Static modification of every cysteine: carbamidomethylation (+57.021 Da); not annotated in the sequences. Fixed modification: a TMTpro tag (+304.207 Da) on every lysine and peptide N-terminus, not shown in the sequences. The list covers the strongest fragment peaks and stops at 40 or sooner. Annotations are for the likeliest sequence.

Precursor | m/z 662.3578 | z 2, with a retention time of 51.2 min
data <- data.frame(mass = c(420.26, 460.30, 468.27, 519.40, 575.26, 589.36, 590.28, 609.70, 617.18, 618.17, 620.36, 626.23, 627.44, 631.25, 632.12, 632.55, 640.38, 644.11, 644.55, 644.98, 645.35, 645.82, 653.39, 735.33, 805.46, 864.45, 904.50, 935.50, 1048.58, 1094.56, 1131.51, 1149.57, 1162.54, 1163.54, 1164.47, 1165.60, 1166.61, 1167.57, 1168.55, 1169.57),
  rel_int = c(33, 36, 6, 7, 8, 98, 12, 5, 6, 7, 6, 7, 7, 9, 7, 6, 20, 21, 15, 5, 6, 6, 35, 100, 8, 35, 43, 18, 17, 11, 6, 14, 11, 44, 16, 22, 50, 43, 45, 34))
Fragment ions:
- 735.33: b(4)
- 589.36: y(5)
- 904.50: y(8)
- 460.30: y(4)
- 864.45: b(5)
- 653.39: prec-18^2
- 420.26: b(1)
- 935.50: b(6)
- 1048.58: b(7)
- 1149.57: b(8)
- 590.28: y(5) iso1
- 805.46: y(7)
- 519.40: b(2)
- 620.36: b(3)
- 1131.51: b(8)-18
First choice: DVTDEALTR
ID confidence: 0.99
Mods: only the fixed ones
Calculated monoisotopic mass: 1322.7002 Da
Intensity explained: 53%
Backbone bonds with an ion: 8 of 8
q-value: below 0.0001
Taxon: Streptomyces formicae

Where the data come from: Organism: Streptomyces formicae. Conditions of this sample: material: whole-cell biomass; medium: SFM agar; time: 5 days growth. The peptides come from proteins digested with trypsin. Instrument used: Orbitrap Eclipse. Fragmentation used: CID. Fragment masses are of low resolution, good to about 0.5 m/z.